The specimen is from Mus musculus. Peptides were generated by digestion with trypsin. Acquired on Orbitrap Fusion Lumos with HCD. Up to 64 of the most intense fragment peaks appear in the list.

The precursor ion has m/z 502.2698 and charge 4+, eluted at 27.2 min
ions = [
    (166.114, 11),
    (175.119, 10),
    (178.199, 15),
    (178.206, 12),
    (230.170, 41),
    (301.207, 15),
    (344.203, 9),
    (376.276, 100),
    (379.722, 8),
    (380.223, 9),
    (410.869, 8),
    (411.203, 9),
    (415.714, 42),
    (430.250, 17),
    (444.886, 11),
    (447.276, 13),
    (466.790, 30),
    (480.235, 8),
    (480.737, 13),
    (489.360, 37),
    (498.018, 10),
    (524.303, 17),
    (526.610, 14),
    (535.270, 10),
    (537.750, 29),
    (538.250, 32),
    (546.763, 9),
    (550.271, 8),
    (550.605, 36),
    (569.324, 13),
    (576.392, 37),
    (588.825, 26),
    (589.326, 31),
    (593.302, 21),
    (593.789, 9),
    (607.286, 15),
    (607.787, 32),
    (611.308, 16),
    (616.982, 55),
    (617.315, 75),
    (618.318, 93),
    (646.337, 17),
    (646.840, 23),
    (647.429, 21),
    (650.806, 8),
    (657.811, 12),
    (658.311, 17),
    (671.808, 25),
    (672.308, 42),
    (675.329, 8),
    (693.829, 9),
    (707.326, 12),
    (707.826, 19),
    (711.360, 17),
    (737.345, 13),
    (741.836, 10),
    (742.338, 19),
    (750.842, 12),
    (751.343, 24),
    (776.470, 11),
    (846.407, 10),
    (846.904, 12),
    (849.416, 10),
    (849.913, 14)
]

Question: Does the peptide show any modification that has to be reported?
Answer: Yes, the peptide is modified: a TMT 6/10/11-plex tag on the N-terminus and a TMT 6/10/11-plex tag on K13.

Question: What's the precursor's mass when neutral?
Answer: Applying (m/z − 1.00728) × 4 yields 2005.050 Da.

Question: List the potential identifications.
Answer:
1. (tmt)-AEREDEDREASLK(tmt) (almost certain, 99%)

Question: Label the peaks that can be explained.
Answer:
230.170 intact tag
301.207 b1
376.276 y1
380.223 y5-NH3++
410.869 b8+++
411.203 b8+++ iso1
415.714 b5++
430.250 b2
466.790 y6++
480.235 b6++
489.360 y2
498.018 p-NH3++++
524.303 y7++
537.750 b7++
538.250 b7++ iso1
569.324 b3-NH3
576.392 y3
588.825 y8++
589.326 y8++ iso1
607.286 b8-NH3++
646.337 y9++
646.840 y9++ iso1
647.429 y4
671.808 b9-NH3++
707.326 b10-NH3++
707.826 b10-NH3++ iso1
750.842 b11-NH3++
776.470 y5

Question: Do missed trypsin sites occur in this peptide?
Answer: Cleavage was missed after R3 and R8, for a total of 2.

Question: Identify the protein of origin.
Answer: Kinesin family member 13B (Kif13b, A0A286YCV9), residues 551 to 563.